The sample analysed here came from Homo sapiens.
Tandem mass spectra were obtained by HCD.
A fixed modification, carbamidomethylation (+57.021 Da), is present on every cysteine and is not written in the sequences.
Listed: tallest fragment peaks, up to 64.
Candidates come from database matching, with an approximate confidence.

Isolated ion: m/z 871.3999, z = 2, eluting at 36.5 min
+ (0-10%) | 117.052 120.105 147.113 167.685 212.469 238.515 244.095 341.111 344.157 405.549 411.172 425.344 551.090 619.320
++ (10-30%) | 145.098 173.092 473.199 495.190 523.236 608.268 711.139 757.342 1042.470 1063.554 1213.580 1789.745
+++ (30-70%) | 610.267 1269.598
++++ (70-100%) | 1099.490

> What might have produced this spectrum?
TAGNEGLGGIDFSSSSDK
Conf.: secure
Also possible: none

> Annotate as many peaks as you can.
145.098: a2+
147.113: y1+
173.092: b2+
244.095: int. NE
344.157: b4+
473.199: b5+
523.236: y5+
610.267: y6+
757.342: b9+
1042.470: y10+
1099.490: y11+
1269.598: y13+

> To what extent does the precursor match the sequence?
Expected m/z 871.3974; deviation +2.9 ppm.

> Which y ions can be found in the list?
y1, y5, y6, y10, y11 and y13.

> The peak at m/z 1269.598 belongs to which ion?
At m/z 1269.598 the ion is y13+, which denotes the last 13 residues (GLGGIDFSSSSDK), charge 1+.

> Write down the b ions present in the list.
b2, b4, b5 and b9.